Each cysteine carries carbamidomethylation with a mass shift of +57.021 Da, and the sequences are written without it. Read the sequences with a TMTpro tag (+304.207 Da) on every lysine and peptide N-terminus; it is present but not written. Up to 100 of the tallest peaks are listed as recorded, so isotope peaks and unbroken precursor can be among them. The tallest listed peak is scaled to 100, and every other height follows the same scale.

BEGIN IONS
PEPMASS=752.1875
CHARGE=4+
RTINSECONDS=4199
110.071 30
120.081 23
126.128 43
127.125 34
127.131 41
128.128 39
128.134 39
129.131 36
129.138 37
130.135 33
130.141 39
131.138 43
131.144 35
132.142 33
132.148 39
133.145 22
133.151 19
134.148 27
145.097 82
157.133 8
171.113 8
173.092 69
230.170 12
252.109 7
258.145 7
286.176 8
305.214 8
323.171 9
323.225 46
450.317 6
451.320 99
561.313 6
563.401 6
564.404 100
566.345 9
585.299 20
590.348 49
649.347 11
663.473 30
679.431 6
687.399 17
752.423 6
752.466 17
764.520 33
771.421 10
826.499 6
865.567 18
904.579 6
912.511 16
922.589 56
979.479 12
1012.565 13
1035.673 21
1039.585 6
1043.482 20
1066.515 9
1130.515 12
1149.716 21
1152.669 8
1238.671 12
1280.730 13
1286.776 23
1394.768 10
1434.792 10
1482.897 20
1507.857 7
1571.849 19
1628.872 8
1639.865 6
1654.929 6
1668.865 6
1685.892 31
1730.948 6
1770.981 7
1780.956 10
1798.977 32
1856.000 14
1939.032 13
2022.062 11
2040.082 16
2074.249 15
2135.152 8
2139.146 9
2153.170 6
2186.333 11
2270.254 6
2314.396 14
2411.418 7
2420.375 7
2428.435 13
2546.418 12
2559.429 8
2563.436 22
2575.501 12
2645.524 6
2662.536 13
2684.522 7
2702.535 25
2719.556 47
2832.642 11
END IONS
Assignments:
  451.320 y1 +K
  564.404 y2 +I
  663.473 y3 +V
  764.520 y4 +T
  865.567 y5 +T
  922.589 y6 +G
  1035.673 y7 +L
  1149.716 y8 +N
  1286.776 y9 +H
  1482.897 y11 +PV
  904.579 y6-18
  258.145 int(IGS)
  561.313 int(PVHNL)
  110.071 imm H
  120.081 imm F
  305.214 whole tag
  126.128 reporter
  127.125 reporter
  127.131 reporter
  128.128 reporter
  128.134 reporter
  129.131 reporter
  129.138 reporter
  130.135 reporter
  130.141 reporter
  131.138 reporter
  131.144 reporter
  132.142 reporter
  132.148 reporter
  133.145 reporter
  133.151 reporter
  134.148 reporter
Top candidate: TAIGSFNGALSTVPVHNLGTTVIK (fairly confident, 90%)
Bonds covered: 10 of 23 | Residues the ladder does not order: T1-V13, P14-V15

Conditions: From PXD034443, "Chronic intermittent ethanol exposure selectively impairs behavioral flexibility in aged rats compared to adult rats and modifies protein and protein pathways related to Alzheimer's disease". Taxon: Rattus norvegicus. Experimental condition: material: hippocampus; time: young adult (8 weeks old at start); tmt mix: ethanol gavage and water gavage rats; fraction: 18. Digestion enzyme: trypsin. For these measurements the instrument was Q Exactive HF.